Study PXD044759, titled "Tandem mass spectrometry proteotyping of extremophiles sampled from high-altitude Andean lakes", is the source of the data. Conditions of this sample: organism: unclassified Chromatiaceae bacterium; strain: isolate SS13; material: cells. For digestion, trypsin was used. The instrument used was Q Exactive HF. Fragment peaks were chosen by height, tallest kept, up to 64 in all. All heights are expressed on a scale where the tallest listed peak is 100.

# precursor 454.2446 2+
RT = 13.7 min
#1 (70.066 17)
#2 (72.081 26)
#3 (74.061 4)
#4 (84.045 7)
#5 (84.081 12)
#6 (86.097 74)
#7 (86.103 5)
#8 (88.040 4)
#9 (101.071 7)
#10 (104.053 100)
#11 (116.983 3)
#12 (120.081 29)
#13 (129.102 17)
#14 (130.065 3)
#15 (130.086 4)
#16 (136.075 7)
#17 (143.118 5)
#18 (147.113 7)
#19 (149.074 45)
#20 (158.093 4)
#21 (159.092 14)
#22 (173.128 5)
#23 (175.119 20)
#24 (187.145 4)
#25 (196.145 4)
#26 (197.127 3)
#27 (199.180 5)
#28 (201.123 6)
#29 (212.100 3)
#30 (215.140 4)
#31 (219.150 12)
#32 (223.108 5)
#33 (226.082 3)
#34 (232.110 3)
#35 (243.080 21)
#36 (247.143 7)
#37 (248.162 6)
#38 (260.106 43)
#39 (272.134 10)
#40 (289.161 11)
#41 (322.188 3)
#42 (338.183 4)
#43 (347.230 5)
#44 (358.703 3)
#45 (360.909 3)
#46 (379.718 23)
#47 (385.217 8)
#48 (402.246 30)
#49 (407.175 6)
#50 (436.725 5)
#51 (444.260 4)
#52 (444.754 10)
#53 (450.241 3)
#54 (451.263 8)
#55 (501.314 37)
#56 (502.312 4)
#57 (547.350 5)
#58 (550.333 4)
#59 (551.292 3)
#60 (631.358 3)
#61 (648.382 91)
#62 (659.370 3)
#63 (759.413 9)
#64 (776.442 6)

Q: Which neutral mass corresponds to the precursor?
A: 906.475 Da, from (m/z − 1.00728) × 2.

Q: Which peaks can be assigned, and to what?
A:
175.12,y1 +R
289.16,y2 +N
402.25,y3 +I
501.31,y4 +V
648.38,y5 +F
776.44,y6 +Q
260.11,b2 +MQ
407.18,b3 +F
158.09,y1-NH3
272.13,y2-NH3
385.22,y3-NH3
631.36,y5-NH3
759.41,y6-NH3
243.08,b2-NH3
232.11,a2
219.15,internal FV-CO
247.14,internal FV
72.08,Imm-V
84.05,Imm-Q-NH3
86.10,Imm-L/I
101.07,Imm-Q
104.05,Imm-M
120.08,Imm-F

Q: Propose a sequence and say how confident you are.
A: MQFVINR (99%)

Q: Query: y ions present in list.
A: y1, y2, y3, y4, y5 and y6.

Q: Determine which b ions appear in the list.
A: b2 and b3.